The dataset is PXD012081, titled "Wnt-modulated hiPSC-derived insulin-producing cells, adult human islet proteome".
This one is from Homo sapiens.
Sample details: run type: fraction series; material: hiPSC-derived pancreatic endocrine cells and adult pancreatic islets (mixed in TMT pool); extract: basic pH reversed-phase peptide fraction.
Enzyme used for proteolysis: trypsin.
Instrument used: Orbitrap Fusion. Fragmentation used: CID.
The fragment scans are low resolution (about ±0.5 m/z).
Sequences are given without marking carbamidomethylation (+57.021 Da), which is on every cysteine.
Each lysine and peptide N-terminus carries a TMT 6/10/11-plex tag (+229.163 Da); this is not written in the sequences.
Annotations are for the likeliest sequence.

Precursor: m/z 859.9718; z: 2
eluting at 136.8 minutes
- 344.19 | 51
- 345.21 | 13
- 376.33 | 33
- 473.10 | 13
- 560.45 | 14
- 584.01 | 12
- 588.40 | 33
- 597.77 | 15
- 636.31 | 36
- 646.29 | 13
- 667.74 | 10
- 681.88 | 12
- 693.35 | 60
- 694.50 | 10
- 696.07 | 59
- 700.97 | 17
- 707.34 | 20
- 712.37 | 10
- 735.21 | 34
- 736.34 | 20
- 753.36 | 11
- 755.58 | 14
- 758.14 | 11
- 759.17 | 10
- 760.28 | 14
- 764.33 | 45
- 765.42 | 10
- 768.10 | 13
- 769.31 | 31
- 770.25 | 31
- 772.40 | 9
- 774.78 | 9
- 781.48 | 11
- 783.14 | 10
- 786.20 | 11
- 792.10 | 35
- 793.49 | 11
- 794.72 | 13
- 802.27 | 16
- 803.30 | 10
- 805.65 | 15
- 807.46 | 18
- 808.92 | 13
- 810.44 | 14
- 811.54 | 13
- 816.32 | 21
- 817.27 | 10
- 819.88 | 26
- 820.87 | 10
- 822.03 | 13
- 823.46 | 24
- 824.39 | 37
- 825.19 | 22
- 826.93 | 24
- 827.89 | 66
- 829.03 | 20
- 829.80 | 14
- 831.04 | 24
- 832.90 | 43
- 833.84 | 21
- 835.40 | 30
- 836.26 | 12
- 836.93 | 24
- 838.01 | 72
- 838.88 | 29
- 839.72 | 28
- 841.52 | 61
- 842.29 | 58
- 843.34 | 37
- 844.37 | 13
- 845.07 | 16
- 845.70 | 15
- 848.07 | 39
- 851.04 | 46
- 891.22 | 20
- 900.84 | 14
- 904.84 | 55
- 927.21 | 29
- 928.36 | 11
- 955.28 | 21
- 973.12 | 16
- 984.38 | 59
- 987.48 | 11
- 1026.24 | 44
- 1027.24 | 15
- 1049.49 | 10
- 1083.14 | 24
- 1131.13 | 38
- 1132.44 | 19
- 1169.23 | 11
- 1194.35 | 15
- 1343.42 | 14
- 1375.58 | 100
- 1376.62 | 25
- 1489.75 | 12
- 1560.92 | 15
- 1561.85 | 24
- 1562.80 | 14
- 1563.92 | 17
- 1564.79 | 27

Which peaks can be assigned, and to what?
y1 376.33; y3 636.31; y4 693.35; y5 764.33; y6 927.21; y7 984.38; y8 1131.13; y10 1375.58; b1 344.19; b3 588.40; b4 735.21; b5 792.10; b6 955.28; b7 1026.24; b10 1343.42; a4 707.34; prec-H2O²⁺ 851.04; y4 iso1 694.50; b4 iso1 736.34; y5 iso1 765.42; y6 iso1 928.36; b7 iso1 1027.24; y10 iso1 1376.62

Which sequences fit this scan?
NPFFGYAGPYK (0.99)